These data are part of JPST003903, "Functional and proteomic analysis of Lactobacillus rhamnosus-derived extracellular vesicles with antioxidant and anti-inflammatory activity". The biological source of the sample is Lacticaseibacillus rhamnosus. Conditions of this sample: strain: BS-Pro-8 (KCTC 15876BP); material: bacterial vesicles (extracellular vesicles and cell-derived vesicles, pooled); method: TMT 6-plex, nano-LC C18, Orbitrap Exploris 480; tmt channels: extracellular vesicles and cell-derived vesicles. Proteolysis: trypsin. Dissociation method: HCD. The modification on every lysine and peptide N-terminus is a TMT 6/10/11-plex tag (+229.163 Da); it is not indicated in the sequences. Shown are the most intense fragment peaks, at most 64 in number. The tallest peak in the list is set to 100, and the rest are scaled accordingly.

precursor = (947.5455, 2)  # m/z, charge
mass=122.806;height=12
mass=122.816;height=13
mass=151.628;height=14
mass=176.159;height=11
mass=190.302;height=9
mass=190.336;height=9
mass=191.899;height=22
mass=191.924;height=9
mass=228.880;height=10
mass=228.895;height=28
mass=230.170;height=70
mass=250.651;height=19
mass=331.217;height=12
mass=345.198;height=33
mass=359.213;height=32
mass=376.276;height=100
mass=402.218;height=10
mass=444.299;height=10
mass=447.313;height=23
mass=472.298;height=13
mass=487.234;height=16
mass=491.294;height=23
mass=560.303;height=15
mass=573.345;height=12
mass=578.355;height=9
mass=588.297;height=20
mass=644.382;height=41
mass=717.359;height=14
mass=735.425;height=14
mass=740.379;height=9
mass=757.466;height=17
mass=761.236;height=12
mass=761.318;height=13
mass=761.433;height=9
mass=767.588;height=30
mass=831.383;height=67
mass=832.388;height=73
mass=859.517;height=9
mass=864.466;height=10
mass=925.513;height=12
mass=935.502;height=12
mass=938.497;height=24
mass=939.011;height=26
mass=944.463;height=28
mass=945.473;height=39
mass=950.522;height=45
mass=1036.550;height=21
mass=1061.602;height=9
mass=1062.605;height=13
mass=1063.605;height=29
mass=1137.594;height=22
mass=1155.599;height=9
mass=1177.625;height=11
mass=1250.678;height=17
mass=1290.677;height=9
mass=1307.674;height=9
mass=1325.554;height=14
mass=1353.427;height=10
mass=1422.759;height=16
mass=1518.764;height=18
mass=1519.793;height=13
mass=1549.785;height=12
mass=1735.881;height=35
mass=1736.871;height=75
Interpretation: EITALTTAEMLDK - 90%
PTMs: only the fixed ones
Molecular formula: C77[13C]8H146N16[15N]2O27S
Calculated monoisotopic mass: 1893.0535 Da
Precursor mass error: +12.1 ppm
Backbone bonds with an ion: 12 of 12
Protein match: Large ribosomal subunit protein uL29 (rpmC, J7MAZ9)
Residues the ladder does not order: none
Peak identities: 376.276 y1, 491.294 y2, 735.425 y4, 864.466 y5, 935.502 y6, 1036.550 y7, 1137.594 y8, 1250.678 y9, 1422.759 y11, 359.213 b1, 472.298 b2, 573.345 b3, 644.382 b4, 757.466 b5, 1290.677 b10, 1518.764 b12, 560.303 y8-18(2+), 331.217 a1, 444.299 a2, 939.011 precursor-17(2+), 230.170 cleaved tag